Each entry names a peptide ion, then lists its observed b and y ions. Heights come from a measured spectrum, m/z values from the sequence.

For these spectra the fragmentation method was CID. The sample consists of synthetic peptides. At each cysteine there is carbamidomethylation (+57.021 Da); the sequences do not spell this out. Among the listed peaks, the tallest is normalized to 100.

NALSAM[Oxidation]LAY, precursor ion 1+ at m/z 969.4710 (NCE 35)
(457.241,1) b5
(513.238,8) y4
(584.275,3) y5
(604.276,13) b6
(671.307,8) y6
(717.360,33) b7
(784.391,12) y7
(788.397,100) b8
(855.428,2) y8

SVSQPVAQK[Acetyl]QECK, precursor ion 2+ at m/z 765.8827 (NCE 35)
(274.140,2) b3
(307.143,4) y2
(402.198,7) b4
(436.186,5) y3
(467.227,1) y7^2
(564.245,11) y4
(565.287,39) y9^2
(598.320,6) b6
(629.316,12) y10^2
(669.357,5) b7
(672.832,47) y11^2
(734.350,15) y5
(797.415,3) b8
(862.409,17) y6
(933.446,32) y7
(967.521,5) b9
(1032.514,4) y8
(1095.579,5) b10
(1129.567,100) y9
(1224.622,4) b11
(1257.626,1) y10
(1344.658,3) y11
(1384.653,3) b12

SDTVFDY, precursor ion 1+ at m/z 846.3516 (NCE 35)
(297.108,2) y2
(304.114,8) b3
(403.182,27) b4
(444.177,22) y3
(543.245,6) y4
(550.251,53) b5
(644.293,9) y5
(665.278,100) b6

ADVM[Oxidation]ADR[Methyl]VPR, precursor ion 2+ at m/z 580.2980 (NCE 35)
(272.172,5) y2
(286.140,1) b3
(364.214,2) y6^2
(371.240,3) y3
(433.175,3) b4
(437.732,1) y7^2
(487.266,100) y8^2
(504.212,2) b5
(541.357,20) y4
(544.779,2) y9^2
(619.239,8) b6
(789.356,1) b7
(888.424,4) b8

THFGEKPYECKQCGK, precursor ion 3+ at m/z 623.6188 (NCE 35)
(204.134,1) y2
(222.106,2) b4^2
(239.114,15) b2
(364.165,2) y3
(386.182,8) b3
(390.678,2) y6^2
(492.223,2) y4
(545.254,2) b9^2
(572.246,3) b5
(585.258,6) y9^2
(649.305,4) y10^2
(689.316,1) b11^2
(700.341,2) b6
(742.337,24) y12^2
(753.346,2) b12^2
(780.349,3) y6
(815.871,100) y13^2
(833.361,1) b13^2
(861.872,2) b14^2
(1169.508,3) y9

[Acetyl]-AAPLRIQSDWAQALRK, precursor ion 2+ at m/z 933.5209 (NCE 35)
(487.335,2) y4
(551.330,5) b5
(626.328,1) b11^2
(664.414,2) b6
(686.431,2) y6
(725.875,8) b13^2
(792.473,5) b7
(841.478,4) y14^2
(860.468,32) b15^2
(872.510,74) y7
(876.997,1) y15^2
(879.505,2) b8
(987.537,2) y8
(994.532,100) b9
(1074.569,6) y9
(1180.611,3) b10
(1202.628,4) y10
(1251.648,4) b11
(1315.712,4) y11
(1379.707,4) b12
(1450.744,2) b13
(1563.828,3) b14

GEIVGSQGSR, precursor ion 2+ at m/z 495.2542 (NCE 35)
(175.119,1) y1
(187.071,7) b2
(262.151,5) y2
(300.155,41) b3
(319.172,15) y3
(345.680,4) y7^2
(399.224,62) b4
(402.222,44) y8^2
(447.231,7) y4
(456.245,12) b5
(466.743,4) y9^2
(534.263,16) y5
(543.277,4) b6
(591.284,100) y6
(671.336,12) b7
(690.353,58) y7
(728.357,2) b8
(803.437,7) y8
(815.389,4) b9

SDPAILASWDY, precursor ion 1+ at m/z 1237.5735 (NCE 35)
(371.156,2) b4
(484.240,8) b5
(597.324,28) b6
(641.257,3) y5
(668.361,60) b7
(754.341,26) y6
(755.393,48) b8
(867.425,6) y7
(941.473,100) b9
(1035.515,32) y9
(1056.500,49) b10

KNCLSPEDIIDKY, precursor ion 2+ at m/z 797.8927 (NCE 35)
(243.145,2) b2
(310.176,21) y2
(383.703,1) y6^2
(403.176,3) b3
(415.197,3) b7^2
(425.203,23) y3
(448.224,2) y7^2
(472.711,3) b8^2
(516.260,15) b4
(529.253,7) b9^2
(538.287,18) y4
(540.266,8) y9^2
(585.795,15) b10^2
(596.808,5) y10^2
(603.292,31) b5
(643.308,16) b11^2
(651.371,35) y5
(676.824,7) y11^2
(700.345,15) b6
(707.356,100) b12^2
(733.845,20) y12^2
(766.398,36) y6
(829.387,17) b7
(895.441,8) y7
(944.414,50) b8
(992.494,57) y8
(1057.498,41) b9
(1079.526,52) y9
(1170.582,79) b10
(1192.610,17) y10
(1285.609,80) b11
(1352.640,19) y11
(1413.704,4) b12
(1466.683,28) y12

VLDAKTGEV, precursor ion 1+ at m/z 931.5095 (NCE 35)
(328.187,6) b3
(399.224,16) b4
(405.198,3) y4
(527.319,16) b5
(533.293,15) y5
(604.330,46) y6
(628.366,40) b6
(685.388,16) b7
(719.357,12) y7
(814.430,100) b8
(832.441,14) y8

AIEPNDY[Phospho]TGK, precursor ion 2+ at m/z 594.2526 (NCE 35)
(185.128,9) b2
(204.134,1) y2
(305.182,2) y3
(314.171,15) b3
(389.144,2) y6^2
(437.671,15) y7^2
(502.192,29) y8^2
(548.212,4) y4
(558.734,1) y9^2
(640.294,1) b6
(663.239,2) y5
(777.281,1) y6
(874.334,100) y7
(1003.377,9) y8

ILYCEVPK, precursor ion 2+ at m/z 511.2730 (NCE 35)
(227.175,20) b2
(244.166,8) y2
(343.234,2) y3
(390.239,2) b3
(398.189,10) y6^2
(454.731,3) y7^2
(472.277,1) y4
(632.307,9) y5
(679.312,1) b5
(778.380,11) b6
(795.371,100) y6
(875.433,1) b7
(908.455,6) y7

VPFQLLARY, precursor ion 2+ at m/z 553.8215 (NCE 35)
(197.128,5) b2
(261.655,3) y4^2
(338.182,11) y2
(344.197,6) b3
(409.219,14) y3
(455.761,3) y7^2
(463.285,47) b8^2
(472.255,13) b4
(504.287,100) y8^2
(522.303,28) y4
(585.340,8) b5
(635.388,29) y5
(698.424,5) b6
(763.446,21) y6
(769.461,3) b7
(910.515,23) y7

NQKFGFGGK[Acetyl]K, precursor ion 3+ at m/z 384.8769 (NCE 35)
(147.113,2) y1
(187.624,4) y3^2
(216.134,35) y4^2
(243.109,22) b2
(259.640,2) b4^2
(288.150,2) b5^2
(289.668,21) y5^2
(317.218,4) y2
(318.179,5) y6^2
(361.685,22) b6^2
(371.204,2) b3
(391.713,14) y7^2
(431.261,89) y4
(455.761,100) y8^2
(503.759,1) b9^2
(518.272,2) b4
(519.790,48) y9^2
(575.294,5) b5
(578.330,4) y5
(635.351,2) y6
(722.362,3) b6
(782.420,2) y7